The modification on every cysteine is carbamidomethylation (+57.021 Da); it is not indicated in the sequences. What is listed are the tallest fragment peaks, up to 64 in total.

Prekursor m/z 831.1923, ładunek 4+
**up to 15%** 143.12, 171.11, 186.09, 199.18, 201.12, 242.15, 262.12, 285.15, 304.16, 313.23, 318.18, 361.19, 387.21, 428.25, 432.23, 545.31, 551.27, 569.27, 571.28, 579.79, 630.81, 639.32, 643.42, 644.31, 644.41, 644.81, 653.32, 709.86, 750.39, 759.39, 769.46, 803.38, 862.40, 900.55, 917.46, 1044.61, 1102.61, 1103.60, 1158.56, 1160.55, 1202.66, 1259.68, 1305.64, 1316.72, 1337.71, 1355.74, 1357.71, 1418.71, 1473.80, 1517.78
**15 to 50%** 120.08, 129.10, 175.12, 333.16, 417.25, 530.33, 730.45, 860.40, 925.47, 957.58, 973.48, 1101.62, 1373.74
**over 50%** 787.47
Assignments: 787.47 is y7; 1373.74 is y15; 120.08 is F immonium; 957.58 is y9; 530.33 is y4; 417.25 is y3; 1101.62 is y11; 730.45 is y6; 175.12 is y1; 925.47 is b17++; 333.16 is int(QGF); 973.48 is b9; 860.40 is b8; 579.79 is b11++; 900.55 is y8; 1305.64 is b12; 1158.56 is b11; 1355.74 is y15-H2O; 643.42 is y5; 1044.61 is y10; 304.16 is y2; 1102.61 is y23-NH3++; 262.12 is int(FN); 653.32 is b12++; 1316.72 is y14; 1418.71 is b13; 1517.78 is b14; 432.23 is int(VFNA); 285.15 is int(NAV); 709.86 is b13++; 186.09 is int(QG); 318.18 is int(GFL); 143.12 is int(GL-CO); 1259.68 is y13; 1202.66 is y12; 644.81 is b12-NH3++; 201.12 is int(SL); 759.39 is b14++; 551.27 is b10++; 171.11 is int(GL); 803.38 is b7; 361.19 is int(VFN); 571.28 is b11-NH3++; 750.39 is b14-H2O++; 644.31 is b12-H2O++; 769.46 is y7-H2O; 428.25 is b4; 313.23 is b3; 242.15 is int(LQ)
Best match: KLADNCTGLQGFLVFNAVGGGTGSGLGSLLLER - very strong
Modified residues: only the fixed ones
Error: +6.4 ppm
Cleavages seen: 26 of 32
Order taken from the database: K1-A3, N5-T7, F15-A17

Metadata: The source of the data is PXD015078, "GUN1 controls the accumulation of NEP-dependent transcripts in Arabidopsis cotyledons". Biological source: Arabidopsis thaliana. Recorded for this sample: strain: Col-0; genotype: wild type; material: seedlings (cotyledons); treatment: lincomycin; time: 6 days after sowing; extract: soluble protein fraction. The protease here was trypsin. Measured on Q Exactive.